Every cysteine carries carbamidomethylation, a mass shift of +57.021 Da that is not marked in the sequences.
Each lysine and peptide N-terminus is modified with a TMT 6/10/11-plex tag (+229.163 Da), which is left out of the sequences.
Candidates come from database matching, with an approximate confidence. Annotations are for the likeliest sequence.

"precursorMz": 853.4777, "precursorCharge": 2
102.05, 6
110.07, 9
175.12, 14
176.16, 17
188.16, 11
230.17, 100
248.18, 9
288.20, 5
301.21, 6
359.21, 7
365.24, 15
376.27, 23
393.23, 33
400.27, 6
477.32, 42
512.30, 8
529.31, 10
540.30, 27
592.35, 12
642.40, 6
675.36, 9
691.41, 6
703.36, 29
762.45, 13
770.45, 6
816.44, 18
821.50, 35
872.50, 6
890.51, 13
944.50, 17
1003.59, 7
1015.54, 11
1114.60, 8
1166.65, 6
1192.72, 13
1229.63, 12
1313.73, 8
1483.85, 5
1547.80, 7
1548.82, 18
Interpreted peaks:
- y1, 376.27
- y2, 477.32
- y3, 592.35
- y4, 691.41
- y5, 762.45
- y6, 890.51
- y7, 1003.59
- y8, 1166.65
- y9, 1313.73
- b1, 393.23
- b2, 540.30
- b3, 703.36
- b4, 816.44
- b5, 944.50
- b6, 1015.54
- b7, 1114.60
- b8, 1229.63
- y6-H2O, 872.50
- a1, 365.24
- a2, 512.30
- a3, 675.36
- tag ion, 230.17
Match: YFYIQAVDTK (99%)
Elemental formula: C76[13C]8H126N14[15N]2O21 | Monoisotopic mass: 1704.9493 Da | Precursor error: -4.9 ppm | Matched intensity: 69% | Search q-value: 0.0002 | From protein: Glycosyl transferase CAP10 domain-containing protein (NEMVEDRAFT_v1g179785, A7RMI0) | Protein positions: 47-56 | Species: Nematostella vectensis | Order not shown by the fragments: none

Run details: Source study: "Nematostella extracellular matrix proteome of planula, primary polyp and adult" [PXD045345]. The sample material stems from Nematostella vectensis. Sample details: material: decellularized mesoglea (extracellular matrix). Enzyme used for proteolysis: trypsin. Analysis was carried out on Q Exactive.